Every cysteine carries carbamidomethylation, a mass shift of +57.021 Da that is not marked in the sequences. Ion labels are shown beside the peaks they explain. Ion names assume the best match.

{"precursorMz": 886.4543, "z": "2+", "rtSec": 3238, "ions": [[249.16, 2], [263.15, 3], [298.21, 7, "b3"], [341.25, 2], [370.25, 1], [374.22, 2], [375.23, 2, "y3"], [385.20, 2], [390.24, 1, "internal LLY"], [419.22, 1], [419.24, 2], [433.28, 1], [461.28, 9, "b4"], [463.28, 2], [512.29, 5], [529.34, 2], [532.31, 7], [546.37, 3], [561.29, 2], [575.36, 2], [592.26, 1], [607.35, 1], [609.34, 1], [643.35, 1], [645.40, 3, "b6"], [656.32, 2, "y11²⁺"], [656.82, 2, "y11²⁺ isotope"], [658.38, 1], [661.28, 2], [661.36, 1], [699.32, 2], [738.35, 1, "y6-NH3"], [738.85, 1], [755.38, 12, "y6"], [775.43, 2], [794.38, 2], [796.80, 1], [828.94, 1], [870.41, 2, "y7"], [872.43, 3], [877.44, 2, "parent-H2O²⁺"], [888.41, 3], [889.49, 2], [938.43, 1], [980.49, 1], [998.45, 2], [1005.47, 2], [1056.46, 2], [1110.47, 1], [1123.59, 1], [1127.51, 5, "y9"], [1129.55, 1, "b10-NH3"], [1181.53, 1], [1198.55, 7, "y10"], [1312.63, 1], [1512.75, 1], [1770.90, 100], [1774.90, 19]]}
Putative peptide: ALLYLAEQDENHISR
Probability correct: 0.99
Mods: none
Molecular formula: C77H122N22O26
Mass error: +2.2 ppm
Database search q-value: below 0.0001
Neutral mass: 1770.894 Da

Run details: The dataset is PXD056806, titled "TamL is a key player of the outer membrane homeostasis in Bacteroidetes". Sample origin: Flavobacterium johnsoniae. The sample: medium: CYE medium. Proteolysis: trypsin. Measurements were performed with timsTOF Pro as the instrument.